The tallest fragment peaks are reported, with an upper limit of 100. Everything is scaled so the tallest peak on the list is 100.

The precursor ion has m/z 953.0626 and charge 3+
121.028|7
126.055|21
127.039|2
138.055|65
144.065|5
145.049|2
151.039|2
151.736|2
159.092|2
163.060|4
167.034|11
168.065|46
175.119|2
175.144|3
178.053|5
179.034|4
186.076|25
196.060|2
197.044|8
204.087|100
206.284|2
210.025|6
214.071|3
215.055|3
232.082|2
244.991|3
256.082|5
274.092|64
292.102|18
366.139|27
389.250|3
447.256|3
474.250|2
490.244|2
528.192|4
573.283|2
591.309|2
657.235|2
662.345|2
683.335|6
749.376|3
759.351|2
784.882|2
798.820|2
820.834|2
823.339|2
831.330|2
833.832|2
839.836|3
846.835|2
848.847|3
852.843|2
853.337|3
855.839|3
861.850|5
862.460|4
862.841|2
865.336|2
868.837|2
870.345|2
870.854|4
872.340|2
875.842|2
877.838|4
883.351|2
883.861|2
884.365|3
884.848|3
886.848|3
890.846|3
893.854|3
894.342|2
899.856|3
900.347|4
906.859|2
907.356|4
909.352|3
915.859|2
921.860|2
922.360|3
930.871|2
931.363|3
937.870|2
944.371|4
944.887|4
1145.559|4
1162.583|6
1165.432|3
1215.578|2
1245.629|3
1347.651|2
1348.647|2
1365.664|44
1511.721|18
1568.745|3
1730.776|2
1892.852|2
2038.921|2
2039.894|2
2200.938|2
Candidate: WN[Glycan:HexNAc3Hex4Fuc1NeuAc1]LSASDITR, probability 90%
Molecular formula: C115H185N19O64; Bonds covered: 6 of 9; From protein: Astacin-like metalloendopeptidase (ASTL, Q6HA08); Measured neutral mass: 2856.166 Da; Residues whose order the peaks leave open: W1-N2, S6-D7, I8-T9
Ions assigned: HexNAc fragment (138.055); HexNAc fragment (144.065); imm. W (159.092); HexNAc-2H2O (168.065); y1 (175.119); HexNAc-H2O (186.076); HexNAc (204.087); NeuAc-H2O (274.092); NeuAc (292.102); HexHexNAc (366.139); y3 (389.250); Hex2HexNAc (528.192); y5 (591.309); HexHexNAcNeuAc (657.235); y6 (662.345); Y1++ (683.335); y7 (749.376); y8 (862.460); Y0 (1162.583); Y1 (1365.664); Y1+Fuc (1511.721); Y2 (1568.745); Y4 (1892.852)

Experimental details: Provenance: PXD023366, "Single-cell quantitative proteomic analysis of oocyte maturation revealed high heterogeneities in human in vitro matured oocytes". The sample was obtained from Homo sapiens. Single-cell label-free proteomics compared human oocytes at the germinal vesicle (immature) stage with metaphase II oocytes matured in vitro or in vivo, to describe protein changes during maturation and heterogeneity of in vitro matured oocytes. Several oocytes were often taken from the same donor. Recorded for this sample: material: oocyte (single cell); time: metaphase II; treatment: in vitro maturation. Proteins were cut into peptides with trypsin. Which instrument and fragmentation? Q Exactive HF and HCD.